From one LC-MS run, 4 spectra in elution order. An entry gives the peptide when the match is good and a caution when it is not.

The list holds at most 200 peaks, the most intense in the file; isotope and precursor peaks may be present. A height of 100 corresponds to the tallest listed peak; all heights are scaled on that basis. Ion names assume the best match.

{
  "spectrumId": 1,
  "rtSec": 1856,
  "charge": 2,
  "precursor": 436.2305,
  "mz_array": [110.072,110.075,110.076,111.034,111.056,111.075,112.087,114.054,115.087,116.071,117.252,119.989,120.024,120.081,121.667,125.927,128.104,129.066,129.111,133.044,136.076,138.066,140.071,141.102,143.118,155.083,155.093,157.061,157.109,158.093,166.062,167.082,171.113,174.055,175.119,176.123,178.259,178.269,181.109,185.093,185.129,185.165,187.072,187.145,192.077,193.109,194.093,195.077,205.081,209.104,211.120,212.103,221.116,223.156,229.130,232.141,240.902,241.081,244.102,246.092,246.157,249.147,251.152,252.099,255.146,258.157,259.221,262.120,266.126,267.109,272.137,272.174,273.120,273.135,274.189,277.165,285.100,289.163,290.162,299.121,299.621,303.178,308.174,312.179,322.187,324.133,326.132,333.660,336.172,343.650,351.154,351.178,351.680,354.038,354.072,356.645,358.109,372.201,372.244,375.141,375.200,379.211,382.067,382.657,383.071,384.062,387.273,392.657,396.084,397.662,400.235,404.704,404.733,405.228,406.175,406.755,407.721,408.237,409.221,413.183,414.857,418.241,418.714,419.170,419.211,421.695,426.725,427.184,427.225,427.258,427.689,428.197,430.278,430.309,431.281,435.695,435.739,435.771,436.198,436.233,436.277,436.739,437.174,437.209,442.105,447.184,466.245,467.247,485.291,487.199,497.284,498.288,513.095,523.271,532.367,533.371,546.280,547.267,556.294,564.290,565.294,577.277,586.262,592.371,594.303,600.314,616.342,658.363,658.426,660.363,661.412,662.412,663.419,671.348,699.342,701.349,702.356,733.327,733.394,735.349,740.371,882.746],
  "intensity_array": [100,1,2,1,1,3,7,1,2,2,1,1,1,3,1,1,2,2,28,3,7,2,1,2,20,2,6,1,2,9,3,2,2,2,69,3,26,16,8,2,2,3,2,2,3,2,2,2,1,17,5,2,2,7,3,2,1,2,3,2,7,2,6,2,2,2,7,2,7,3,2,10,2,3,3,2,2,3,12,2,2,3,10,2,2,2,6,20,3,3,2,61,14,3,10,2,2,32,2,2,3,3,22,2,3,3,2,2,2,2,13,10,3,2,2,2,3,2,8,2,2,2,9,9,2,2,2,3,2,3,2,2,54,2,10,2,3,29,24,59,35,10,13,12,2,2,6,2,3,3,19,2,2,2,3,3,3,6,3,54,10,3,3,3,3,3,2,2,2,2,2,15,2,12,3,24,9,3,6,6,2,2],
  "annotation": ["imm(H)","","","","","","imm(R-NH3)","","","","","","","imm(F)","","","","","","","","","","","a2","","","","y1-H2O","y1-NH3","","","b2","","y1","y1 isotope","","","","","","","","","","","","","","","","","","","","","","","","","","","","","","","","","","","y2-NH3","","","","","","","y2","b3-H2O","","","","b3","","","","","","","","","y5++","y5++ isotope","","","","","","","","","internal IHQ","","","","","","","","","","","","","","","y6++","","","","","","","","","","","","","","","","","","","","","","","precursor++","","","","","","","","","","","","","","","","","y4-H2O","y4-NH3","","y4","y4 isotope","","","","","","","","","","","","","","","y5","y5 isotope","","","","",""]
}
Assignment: GIHQFNR (prob. 70%)

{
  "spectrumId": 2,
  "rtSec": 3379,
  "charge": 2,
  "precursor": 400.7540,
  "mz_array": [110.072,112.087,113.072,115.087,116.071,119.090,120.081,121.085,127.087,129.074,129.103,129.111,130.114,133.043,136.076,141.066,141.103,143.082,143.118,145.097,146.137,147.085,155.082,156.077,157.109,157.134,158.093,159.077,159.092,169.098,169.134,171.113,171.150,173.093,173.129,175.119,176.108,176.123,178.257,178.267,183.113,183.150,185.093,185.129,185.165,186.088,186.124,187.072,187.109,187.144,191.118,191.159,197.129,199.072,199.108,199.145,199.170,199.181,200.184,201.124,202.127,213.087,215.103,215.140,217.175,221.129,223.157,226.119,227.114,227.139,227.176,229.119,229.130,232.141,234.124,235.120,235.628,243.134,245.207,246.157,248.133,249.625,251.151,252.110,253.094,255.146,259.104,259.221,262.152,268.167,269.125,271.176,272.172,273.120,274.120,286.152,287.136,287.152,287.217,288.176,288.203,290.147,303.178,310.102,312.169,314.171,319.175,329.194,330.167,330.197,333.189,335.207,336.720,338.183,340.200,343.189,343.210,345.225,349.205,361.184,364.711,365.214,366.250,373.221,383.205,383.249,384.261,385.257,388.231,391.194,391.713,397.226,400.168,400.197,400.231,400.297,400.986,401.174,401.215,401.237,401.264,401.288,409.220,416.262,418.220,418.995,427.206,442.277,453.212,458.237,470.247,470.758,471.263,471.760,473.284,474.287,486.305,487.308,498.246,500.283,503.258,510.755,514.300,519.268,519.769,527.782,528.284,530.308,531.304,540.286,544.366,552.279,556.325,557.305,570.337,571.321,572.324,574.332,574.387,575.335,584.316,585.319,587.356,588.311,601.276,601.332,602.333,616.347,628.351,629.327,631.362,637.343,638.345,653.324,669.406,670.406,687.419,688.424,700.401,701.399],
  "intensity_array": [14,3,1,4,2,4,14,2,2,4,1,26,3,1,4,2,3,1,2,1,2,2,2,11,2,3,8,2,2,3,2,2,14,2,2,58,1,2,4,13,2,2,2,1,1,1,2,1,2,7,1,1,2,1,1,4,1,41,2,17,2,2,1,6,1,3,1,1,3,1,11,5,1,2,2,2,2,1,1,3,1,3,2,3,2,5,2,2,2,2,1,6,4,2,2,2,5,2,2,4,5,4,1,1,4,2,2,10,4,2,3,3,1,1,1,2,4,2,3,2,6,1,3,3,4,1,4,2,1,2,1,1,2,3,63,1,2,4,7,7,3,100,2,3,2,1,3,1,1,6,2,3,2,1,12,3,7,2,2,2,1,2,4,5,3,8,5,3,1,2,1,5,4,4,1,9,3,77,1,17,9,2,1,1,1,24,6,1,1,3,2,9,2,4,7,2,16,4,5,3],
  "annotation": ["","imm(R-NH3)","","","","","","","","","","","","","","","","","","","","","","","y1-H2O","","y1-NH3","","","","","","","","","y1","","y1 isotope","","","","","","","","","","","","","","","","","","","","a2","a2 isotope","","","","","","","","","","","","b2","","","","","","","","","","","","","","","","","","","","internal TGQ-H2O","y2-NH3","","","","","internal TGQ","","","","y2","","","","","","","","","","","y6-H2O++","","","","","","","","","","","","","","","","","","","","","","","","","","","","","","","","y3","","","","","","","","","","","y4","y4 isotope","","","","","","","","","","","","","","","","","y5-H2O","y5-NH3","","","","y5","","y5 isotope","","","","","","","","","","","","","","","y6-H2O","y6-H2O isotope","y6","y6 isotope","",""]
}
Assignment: ILTGQLR (prob. 80%) / LLTGQIR (prob. 15%)
Mass alone cannot separate the I and L versions.

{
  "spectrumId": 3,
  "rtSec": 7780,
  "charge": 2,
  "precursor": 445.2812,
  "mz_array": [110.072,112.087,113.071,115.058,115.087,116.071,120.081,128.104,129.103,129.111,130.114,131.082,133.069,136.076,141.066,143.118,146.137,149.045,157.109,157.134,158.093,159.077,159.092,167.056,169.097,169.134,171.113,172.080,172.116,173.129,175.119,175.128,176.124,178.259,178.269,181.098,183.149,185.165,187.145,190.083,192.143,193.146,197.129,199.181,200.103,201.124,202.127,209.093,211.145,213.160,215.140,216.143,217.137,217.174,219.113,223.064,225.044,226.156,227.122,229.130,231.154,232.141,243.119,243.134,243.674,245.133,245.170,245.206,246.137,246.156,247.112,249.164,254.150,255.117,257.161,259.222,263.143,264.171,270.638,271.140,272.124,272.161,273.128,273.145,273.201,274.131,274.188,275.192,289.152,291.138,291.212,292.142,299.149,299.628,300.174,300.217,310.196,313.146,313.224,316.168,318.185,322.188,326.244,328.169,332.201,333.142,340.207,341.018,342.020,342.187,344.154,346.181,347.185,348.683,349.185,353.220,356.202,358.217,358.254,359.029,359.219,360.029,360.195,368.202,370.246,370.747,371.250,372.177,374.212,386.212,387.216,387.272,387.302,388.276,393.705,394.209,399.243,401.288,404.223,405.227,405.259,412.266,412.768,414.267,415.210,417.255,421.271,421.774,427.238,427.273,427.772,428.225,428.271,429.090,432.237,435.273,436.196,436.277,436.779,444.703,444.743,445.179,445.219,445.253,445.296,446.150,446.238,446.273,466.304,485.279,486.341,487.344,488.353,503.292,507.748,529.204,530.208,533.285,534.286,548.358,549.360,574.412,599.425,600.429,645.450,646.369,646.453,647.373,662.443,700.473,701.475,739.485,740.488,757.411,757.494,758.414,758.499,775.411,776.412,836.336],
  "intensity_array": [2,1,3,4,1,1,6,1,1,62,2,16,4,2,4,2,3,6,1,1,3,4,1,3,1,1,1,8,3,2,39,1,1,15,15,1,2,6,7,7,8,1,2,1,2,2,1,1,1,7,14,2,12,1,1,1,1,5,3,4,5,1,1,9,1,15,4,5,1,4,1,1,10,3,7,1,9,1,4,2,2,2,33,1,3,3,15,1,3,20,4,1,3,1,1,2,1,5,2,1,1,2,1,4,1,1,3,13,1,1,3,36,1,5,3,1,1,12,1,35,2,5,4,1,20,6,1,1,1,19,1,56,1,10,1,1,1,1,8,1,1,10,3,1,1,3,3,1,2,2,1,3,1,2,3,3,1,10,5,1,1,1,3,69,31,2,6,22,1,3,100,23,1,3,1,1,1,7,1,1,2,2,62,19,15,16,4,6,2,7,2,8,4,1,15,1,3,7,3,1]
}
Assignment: no reliable match

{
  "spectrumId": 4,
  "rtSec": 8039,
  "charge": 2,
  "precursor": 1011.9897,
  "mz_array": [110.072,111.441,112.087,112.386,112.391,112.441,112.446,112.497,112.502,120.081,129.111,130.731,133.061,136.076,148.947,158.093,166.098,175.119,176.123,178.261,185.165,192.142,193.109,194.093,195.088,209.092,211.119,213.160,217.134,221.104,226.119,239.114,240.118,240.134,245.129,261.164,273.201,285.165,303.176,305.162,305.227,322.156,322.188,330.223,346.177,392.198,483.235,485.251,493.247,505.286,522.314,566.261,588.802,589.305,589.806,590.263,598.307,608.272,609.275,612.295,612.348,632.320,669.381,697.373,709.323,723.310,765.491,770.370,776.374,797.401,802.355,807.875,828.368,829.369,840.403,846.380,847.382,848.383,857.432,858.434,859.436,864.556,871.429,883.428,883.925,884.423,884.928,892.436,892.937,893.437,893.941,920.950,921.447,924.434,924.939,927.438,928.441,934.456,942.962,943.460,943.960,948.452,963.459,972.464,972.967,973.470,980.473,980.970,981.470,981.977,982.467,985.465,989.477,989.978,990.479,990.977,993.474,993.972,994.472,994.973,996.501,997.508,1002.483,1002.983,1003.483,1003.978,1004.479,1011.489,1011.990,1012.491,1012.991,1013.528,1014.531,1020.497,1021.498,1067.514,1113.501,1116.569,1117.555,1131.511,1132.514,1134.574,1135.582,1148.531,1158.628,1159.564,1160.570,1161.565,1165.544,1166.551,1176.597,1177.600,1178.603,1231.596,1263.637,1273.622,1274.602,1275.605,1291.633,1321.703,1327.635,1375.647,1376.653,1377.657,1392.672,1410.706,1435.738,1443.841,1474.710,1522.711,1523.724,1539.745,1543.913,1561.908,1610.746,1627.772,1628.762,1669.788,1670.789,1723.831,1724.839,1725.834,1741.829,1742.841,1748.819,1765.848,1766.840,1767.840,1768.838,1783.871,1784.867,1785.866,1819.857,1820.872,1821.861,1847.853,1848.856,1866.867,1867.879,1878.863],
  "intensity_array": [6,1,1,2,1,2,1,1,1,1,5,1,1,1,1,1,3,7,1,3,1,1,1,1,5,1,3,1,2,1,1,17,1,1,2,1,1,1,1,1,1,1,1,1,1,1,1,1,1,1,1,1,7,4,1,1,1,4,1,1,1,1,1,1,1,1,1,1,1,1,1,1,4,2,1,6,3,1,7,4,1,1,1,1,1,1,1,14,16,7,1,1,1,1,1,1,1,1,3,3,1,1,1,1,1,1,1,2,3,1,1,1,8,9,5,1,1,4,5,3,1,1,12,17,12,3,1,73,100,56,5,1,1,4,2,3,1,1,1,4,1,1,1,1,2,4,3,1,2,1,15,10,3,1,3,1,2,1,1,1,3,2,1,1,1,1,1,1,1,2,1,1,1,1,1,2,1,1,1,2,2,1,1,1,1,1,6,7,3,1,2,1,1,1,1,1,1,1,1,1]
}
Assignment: none found

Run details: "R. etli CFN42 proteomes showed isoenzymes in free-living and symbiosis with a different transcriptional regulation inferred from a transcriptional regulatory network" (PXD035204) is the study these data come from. Source organism: Rhizobium etli CFN 42. Sample details: strain: CFN42; material: free-living cells; setting: free-living culture; time: 6 h growth; medium: minimal medium with ammonium chloride and succinate. Proteins were proteolysed with trypsin. MS2 spectra: HCD, acquired on LTQ.